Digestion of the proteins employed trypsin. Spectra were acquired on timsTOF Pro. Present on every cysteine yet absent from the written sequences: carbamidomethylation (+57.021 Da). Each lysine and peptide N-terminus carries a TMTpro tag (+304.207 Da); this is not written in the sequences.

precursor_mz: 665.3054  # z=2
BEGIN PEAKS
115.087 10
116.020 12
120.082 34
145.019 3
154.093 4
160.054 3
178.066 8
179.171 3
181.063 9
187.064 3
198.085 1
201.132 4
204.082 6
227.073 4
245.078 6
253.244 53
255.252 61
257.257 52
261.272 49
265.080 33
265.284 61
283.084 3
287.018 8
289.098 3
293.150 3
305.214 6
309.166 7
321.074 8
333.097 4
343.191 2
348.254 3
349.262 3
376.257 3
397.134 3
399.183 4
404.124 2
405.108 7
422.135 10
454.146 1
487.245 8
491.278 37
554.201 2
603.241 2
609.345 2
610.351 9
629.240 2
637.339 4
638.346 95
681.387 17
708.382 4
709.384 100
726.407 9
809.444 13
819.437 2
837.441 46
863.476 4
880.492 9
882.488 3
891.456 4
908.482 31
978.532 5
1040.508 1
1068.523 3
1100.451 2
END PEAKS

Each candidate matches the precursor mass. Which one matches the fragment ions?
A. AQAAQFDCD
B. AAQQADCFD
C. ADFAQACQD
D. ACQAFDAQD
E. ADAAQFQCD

Result: C, ADFAQACQD. Ion types: b and y; matched: 1 for A, 1 for B, 8 for C, 2 for D and 4 for E.

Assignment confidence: 0.99
Peak identities:
120.082 → immonium F
245.078 → y2-17
289.098 → internal CQ
305.214 → cleaved tag
348.254 → a1
376.257 → b1
404.124 → y3-18
405.108 → y3-17
422.135 → y3
491.278 → b2
610.351 → a3
638.346 → b3
681.387 → a4
709.384 → b4
809.444 → a5
819.437 → b5-18
837.441 → b5
880.492 → a6
891.456 → b6-17
908.482 → b6
1068.523 → b7